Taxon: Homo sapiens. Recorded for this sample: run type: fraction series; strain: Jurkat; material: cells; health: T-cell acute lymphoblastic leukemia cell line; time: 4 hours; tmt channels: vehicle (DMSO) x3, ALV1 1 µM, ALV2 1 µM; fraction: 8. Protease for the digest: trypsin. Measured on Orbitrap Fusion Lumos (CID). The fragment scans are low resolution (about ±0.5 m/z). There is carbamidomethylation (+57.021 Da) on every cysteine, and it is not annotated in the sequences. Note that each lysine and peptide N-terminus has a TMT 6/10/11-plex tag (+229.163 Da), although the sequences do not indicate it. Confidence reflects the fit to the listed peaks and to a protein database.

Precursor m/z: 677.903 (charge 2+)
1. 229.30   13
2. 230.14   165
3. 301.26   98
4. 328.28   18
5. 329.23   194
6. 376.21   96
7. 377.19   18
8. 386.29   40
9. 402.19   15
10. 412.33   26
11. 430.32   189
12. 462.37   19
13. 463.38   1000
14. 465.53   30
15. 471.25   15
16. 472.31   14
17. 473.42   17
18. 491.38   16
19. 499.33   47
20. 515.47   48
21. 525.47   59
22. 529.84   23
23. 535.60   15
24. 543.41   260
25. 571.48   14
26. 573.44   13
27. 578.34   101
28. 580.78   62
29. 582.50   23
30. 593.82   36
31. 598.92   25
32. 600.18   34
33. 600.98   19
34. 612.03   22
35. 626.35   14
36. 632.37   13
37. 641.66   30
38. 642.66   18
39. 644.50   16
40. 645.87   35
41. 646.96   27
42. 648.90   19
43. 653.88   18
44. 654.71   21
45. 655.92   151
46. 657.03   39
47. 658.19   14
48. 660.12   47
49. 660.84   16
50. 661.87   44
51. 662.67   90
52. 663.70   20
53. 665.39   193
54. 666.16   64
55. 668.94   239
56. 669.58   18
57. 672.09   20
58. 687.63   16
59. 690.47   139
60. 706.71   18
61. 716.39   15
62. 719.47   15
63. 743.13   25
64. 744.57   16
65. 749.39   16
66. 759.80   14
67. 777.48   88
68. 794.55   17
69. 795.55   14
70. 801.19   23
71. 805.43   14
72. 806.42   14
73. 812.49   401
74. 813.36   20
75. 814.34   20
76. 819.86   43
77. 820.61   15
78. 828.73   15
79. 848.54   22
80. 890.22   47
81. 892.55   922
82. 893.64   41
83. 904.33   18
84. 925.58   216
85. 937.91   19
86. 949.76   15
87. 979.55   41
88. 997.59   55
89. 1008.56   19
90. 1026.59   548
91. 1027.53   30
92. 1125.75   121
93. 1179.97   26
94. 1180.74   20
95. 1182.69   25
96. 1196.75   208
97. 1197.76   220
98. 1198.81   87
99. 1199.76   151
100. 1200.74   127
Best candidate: VTLFSDSK
Match probability: 99%
Mods: only the fixed ones
Monoisotopic mass: 1353.7910 Da
Intensity explained: 63%
Taxon: Homo sapiens
Measured neutral mass: 1353.791 Da
Explained peaks: 376.21 is y1 | 463.38 is y2 | 578.34 is y3 | 665.39 is y4 | 812.49 is y5 | 925.58 is y6 | 1026.59 is y7 | 329.23 is b1 | 430.32 is b2 | 543.41 is b3 | 690.47 is b4 | 777.48 is b5 | 892.55 is b6 | 979.55 is b7 | 412.33 is b2-H2O | 525.47 is b3-H2O | 301.26 is a1 | 515.47 is a3 | 668.94 is p-H2O 2+ | 377.19 is y1 isotope | 813.36 is y5 isotope | 893.64 is b6 isotope | 1027.53 is y7 isotope